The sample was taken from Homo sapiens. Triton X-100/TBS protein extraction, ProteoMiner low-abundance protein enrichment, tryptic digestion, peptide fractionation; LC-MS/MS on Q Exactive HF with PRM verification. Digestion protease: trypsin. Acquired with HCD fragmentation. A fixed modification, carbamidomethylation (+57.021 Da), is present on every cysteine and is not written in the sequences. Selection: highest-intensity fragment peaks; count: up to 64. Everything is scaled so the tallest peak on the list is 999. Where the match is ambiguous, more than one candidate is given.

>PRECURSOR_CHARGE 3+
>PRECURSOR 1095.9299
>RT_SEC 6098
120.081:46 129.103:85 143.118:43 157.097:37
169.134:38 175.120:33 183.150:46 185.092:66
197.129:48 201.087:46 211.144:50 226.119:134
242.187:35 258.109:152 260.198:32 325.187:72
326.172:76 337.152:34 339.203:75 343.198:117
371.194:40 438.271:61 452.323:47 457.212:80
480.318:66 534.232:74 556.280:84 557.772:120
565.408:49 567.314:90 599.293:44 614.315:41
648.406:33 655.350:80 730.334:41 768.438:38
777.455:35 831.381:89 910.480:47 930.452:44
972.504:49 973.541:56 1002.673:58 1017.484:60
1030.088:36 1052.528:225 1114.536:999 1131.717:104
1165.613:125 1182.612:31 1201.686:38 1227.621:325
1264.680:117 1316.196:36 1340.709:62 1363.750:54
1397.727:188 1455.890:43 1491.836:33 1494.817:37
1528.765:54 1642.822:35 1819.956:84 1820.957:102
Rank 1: IKLPLPQLVEPQVSTNMGILPSVTMYNFR
Match confidence: almost certain, 99%
Modified residues: none
Formula: C150H245N37O41S2
Calculated monoisotopic mass: 3284.7665 Da
Mass error: +0.4 ppm
Matched intensity: 62%
Backbone bonds with an ion: 18 of 28
Protein: Nesprin-2 (SYNE2, Q8WXH0)
Position in protein: 4463-4491
Taxon: Homo sapiens
Observed mass: 3284.768 Da
Annotation:
F immonium: 120.081
int PS-CO: 157.097
b3-H2O++: 169.134
y1+: 175.120
int LP-CO: 183.150
int PS: 185.092
int LP: 211.144
int PQ: 226.119
b2+: 242.187
int PQV: 325.187
int VEP: 326.172
int LPQ: 339.203
int PQLV: 438.271
b4+: 452.323
y7-NH3++: 457.212
y9++: 557.772
b5+: 565.408
y4+: 599.293
y10++: 614.315
int PLPQLV: 648.406
y5+: 730.334
y6+: 831.381
y7+: 930.452
b18++: 973.541
b9+: 1002.673
y8+: 1017.484
b19++: 1030.088
y9+: 1114.536
b10+: 1131.717
y10+: 1227.621
y11+: 1340.709
y12+: 1397.727
b13+: 1455.890
y13+: 1528.765
y14+: 1642.822
Apparently also in the isolation window: AEGIPVEMVVIGDDSAFTVLK, charge 2, m/z 1095.57; its peaks: b2+ 201.087, b3+ 258.109, y2+ 260.198, b4+ 371.194, b6+ 567.314, y10+ 1052.528, y11+ 1165.613, y12+ 1264.680, y13+ 1363.750, y17+ 1819.956